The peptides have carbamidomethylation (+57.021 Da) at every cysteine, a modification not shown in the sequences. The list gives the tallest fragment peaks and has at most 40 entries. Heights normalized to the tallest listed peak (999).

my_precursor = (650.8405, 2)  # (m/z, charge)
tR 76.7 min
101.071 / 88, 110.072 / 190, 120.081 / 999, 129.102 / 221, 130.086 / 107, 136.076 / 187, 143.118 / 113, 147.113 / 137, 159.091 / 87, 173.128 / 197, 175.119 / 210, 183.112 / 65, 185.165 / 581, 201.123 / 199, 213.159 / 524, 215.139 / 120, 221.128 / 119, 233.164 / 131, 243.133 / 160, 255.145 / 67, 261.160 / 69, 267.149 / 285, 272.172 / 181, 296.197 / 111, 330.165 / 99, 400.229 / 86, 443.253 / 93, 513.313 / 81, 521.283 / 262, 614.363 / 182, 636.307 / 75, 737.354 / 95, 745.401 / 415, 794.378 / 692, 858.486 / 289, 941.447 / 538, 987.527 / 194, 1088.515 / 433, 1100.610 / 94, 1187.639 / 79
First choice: VLFFGTDQFAR
Estimated confidence: 0.99
Modifications: none; Monoisotopic mass: 1299.6612 Da; Precursor error: +4.1 ppm; Backbone bonds with an ion: 7 of 10; Residues whose order the peaks leave open: V1-L2, Q8-A10
Matched peaks: 101.071 = imm. Q; 120.081 = imm. F; 175.119 = y1+; 185.165 = a2+; 213.159 = b2+; 233.164 = LF-CO internal; 261.160 = LF internal; 521.283 = y4+; 636.307 = y5+; 737.354 = y6+; 794.378 = y7+; 941.447 = y8+; 1088.515 = y9+

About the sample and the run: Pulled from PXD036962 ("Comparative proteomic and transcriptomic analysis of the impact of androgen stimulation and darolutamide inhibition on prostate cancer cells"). The sample was obtained from Homo sapiens. Sample conditions: strain: VCaP; material: prostate cancer cell line. The digestion used trypsin. Data were collected with HCD fragmentation on Q Exactive Plus.